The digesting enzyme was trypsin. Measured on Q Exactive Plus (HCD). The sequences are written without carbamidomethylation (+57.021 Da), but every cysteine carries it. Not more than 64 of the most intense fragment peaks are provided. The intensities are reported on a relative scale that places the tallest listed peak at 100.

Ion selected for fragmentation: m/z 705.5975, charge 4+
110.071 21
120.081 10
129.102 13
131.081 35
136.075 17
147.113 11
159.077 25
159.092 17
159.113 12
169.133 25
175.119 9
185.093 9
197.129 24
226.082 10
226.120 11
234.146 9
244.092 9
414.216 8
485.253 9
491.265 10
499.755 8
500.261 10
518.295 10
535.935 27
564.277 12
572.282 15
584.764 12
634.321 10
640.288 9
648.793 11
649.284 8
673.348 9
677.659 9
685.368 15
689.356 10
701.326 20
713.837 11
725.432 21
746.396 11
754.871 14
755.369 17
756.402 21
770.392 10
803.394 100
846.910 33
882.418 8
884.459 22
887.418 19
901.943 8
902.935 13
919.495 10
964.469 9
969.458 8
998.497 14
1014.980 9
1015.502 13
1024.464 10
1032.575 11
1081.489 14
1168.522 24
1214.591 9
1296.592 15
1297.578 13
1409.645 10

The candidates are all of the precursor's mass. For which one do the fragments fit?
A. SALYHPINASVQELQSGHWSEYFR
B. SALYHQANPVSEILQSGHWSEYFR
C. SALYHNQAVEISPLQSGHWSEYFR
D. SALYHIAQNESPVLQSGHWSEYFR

Final answer: D, SALYHIAQNESPVLQSGHWSEYFR. In terms of matched b and y ions, the counts are 14 for A, 14 for B, 14 for C and 25 for D.

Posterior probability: 0.99
Peak assignments: 110.07: imm(H) | 120.08: imm(F) | 131.08: a_2 | 136.08: imm(Y) | 159.08: b_2 | 159.09: imm(W) | 169.13: internal PV-CO | 175.12: y_1 | 185.09: internal SP | 197.13: internal PV | 226.08: internal NE-H2O | 244.09: internal NE | 414.22: internal LYH | 485.25: y_3 | 499.76: b_9^2+ | 500.26: b_9^2+ iso1 | 535.94: y_13^3+ | 564.28: b_10^2+ | 572.28: b_5 | 584.76: y_9^2+ | 640.29: y_10-NH3^2+ | 648.79: y_10^2+ | 685.37: b_6 | 701.33: y_5 | 754.87: y_12^2+ | 755.37: y_12^2+ iso1 | 756.40: b_7 | 803.39: y_13^2+ | 846.91: y_14^2+ | 882.42: b_23^3+ | 884.46: b_8 | 887.42: y_6 | 902.94: y_15-NH3^2+ | 998.50: b_9 | 1024.46: y_7 | 1081.49: y_8 | 1168.52: y_9 | 1214.59: b_11 | 1296.59: y_10 | 1409.65: y_11